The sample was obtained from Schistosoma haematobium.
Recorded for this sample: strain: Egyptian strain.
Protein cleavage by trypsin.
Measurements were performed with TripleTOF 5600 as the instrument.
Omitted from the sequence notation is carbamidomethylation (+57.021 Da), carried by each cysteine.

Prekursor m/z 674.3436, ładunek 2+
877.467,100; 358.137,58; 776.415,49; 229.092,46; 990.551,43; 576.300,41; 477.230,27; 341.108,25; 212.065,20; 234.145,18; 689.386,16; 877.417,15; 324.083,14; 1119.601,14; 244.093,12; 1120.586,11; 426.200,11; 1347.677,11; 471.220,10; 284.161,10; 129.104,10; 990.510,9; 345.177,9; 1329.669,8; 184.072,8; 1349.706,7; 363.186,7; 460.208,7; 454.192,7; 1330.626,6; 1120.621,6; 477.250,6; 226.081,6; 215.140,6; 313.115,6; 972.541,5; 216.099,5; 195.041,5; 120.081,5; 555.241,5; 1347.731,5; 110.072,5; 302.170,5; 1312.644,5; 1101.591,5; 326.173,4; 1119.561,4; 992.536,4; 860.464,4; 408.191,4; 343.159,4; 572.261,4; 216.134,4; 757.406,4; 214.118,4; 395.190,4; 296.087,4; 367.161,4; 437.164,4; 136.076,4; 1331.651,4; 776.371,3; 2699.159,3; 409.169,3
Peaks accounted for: 234.145 -> y2 | 363.186 -> y3 | 477.230 -> y4 | 576.300 -> y5 | 689.386 -> y6 | 776.415 -> y7 | 877.467 -> y8 | 990.551 -> y9 | 1119.601 -> y10 | 229.092 -> b2 | 358.137 -> b3 | 471.220 -> b4 | 572.261 -> b5 | 129.104 -> y1-18 | 216.134 -> y2-18 | 345.177 -> y3-18 | 460.208 -> y4-17 | 972.541 -> y9-18 | 1101.591 -> y10-18 | 212.065 -> b2-17 | 341.108 -> b3-17 | 454.192 -> b4-17 | 555.241 -> b5-17 | 1347.677 -> precursor | 214.118 -> internal-VN | 215.140 -> internal-LT | 216.099 -> internal-NE-28 | 226.081 -> internal-NE-18 | 244.093 -> internal-NE | 284.161 -> internal-LTS-18 | 302.170 -> internal-LTS | 343.159 -> internal-VNE
Likeliest peptide: NNELTSIVNESK [0.99]
PTMs: none
Monoisotopic mass: 1346.6678 Da
Intensity explained: 76%
Neutral mass: 1346.673 Da
Order not fixed by the main ion series: S11-K12